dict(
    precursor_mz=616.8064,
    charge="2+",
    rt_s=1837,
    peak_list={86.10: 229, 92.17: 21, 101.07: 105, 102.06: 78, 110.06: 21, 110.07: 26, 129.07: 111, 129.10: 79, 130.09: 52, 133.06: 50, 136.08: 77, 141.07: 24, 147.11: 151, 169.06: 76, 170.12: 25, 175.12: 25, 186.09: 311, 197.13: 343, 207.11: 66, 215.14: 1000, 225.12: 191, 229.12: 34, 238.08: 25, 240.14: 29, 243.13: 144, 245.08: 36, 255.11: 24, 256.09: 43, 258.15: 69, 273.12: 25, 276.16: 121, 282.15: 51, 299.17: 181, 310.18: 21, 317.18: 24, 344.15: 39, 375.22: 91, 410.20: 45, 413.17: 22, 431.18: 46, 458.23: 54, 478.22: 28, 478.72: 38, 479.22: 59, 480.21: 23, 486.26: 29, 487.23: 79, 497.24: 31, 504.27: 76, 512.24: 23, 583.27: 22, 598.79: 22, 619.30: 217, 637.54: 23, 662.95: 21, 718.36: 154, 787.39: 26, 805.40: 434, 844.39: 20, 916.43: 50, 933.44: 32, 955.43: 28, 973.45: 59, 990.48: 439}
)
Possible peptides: {"EIGQSVDEVEK": 0.99}
Calculated mass: 1231.5932 Da | Precursor mass error: +4.1 ppm | Explained intensity: 78% | Bonds covered: 9 of 10 | Taxon: Mus musculus | Residues the ladder does not order: E1-I2
Matched peaks: 147.11 y1, 276.16 y2, 375.22 y3, 504.27 y4, 619.30 y5, 718.36 y6, 805.40 y7, 933.44 y8, 990.48 y9, 243.13 b2, 129.10 y1-H2O, 130.09 y1-NH3, 258.15 y2-H2O, 486.26 y4-H2O, 787.39 y7-H2O, 916.43 y8-NH3, 458.23 y8-H2O²⁺, 973.45 y9-NH3, 487.23 y9-NH3²⁺, 225.12 b2-H2O, 282.15 b3-H2O, 410.20 b4-H2O, 497.24 b5-H2O, 102.06 a1, 215.14 a2, 186.09 int. GQ, 229.12 int. EV, 245.08 int. DE, 255.11 int. GQS-H2O, 273.12 int. GQS, 299.17 int. IGQ, 344.15 int. VDE, 431.18 int. SVDE, 86.10 imm(L/I), 101.07 imm(Q)

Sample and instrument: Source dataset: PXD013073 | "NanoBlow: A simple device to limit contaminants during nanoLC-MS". Taxonomy: Mus musculus. The sample: material: brain tryptic digest; dose: 100 ng peptide injected. The protein sample was treated with trypsin for digestion. The mass spectrometer used was Q Exactive, with HCD as the fragmentation method.